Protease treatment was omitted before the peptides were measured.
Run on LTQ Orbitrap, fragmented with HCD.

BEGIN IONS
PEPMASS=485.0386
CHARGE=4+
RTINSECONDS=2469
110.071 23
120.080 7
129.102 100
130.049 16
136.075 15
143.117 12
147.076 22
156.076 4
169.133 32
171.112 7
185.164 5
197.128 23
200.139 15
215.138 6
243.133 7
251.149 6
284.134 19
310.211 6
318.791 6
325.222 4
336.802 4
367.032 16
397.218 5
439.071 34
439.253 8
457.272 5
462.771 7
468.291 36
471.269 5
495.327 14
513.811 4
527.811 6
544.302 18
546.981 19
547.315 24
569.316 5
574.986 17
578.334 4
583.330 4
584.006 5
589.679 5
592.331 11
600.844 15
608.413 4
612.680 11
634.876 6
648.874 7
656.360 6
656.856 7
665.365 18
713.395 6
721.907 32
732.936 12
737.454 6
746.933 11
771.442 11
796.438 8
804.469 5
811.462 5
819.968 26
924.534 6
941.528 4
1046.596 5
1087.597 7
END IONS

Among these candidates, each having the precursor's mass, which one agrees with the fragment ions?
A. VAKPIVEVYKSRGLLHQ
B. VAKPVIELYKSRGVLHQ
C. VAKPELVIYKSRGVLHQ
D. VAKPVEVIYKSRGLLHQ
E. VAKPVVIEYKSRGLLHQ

Option: B; peptide: VAKPVIELYKSRGVLHQ.

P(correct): 99%
Peak labels: 147.076 = y1, 284.134 = y2, 397.218 = y3, 796.438 = y7, 924.534 = y8, 462.771 = y8(2+), 1087.597 = y9, 544.302 = y9(2+), 600.844 = y10(2+), 665.365 = y11(2+), 721.907 = y12(2+), 771.442 = y13(2+), 819.968 = y14(2+), 546.981 = y14(3+), 589.679 = y15(3+), 171.112 = b2, 495.327 = b5, 608.413 = b6, 737.454 = b7, 130.049 = y1-17, 592.331 = y10-17(2+), 656.360 = y11-18(2+), 656.856 = y11-17(2+), 713.395 = y12-17(2+), 811.462 = y14-17(2+), 143.117 = a2, 169.133 = internal-PV-28, 197.128 = internal-PV, 200.139 = internal-AK, 215.138 = internal-IE-28, 243.133 = internal-IE, 251.149 = internal-LH, 310.211 = internal-PVI, 325.222 = internal-KPV, 439.253 = internal-PVIE, 110.071 = imm. H, 136.075 = imm. Y, 547.315 = y14(3+) iso1